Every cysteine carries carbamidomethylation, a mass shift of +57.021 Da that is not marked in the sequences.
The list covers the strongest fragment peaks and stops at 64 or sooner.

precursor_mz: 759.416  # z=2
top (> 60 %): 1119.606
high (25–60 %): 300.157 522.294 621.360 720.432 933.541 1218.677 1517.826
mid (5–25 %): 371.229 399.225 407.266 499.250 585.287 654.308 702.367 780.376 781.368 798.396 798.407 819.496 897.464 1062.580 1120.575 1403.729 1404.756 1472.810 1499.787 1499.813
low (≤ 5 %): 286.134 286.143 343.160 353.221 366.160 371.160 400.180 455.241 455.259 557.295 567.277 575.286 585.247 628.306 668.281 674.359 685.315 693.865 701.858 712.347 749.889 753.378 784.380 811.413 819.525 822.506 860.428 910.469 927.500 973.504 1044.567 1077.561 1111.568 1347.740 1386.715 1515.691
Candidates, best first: {"IGEVGENVVVDFLK": "secure"}
Modifications: none; Bond coverage: 11 of 13; Measured neutral mass: 1516.817 Da; Stretches of unproven order: F12-K14
Explained peaks: 407.266 [y3 +FLK], 522.294 [y4 +D], 621.360 [y5 +V], 720.432 [y6 +V], 819.496 [y7 +V], 933.541 [y8 +N], 1062.580 [y9 +E], 1119.606 [y10 +G], 1218.677 [y11 +V], 1347.740 [y12 +E], 674.359 [y12(2+)], 1404.756 [y13 +G], 300.157 [b3 +IGE], 399.225 [b4 +V], 585.287 [b6 +GE], 798.396 [b8 +NV], 897.464 [b9 +V], 1111.568 [b11 +VD], 1044.567 [y9-H2O], 1386.715 [y13-H2O], 693.865 [y13-H2O(2+)], 567.277 [b6-H2O], 780.376 [b8-H2O], 781.368 [b8-NH3], 371.229 [a4], 557.295 [a6], 1517.826 [p], 286.143 [internal GEV], 343.160 [internal ENV]

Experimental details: This sample is of Chryseobacterium nematophagum origin. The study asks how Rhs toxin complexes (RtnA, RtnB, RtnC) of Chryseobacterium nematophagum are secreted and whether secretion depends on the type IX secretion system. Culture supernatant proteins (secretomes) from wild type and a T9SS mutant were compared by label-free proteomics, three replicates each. Conditions of this sample: material: culture supernatant (secreted proteins); time: overnight culture; extract: TCA precipitation. Proteins were digested with trypsin. The measurements were made on timsTOF HT.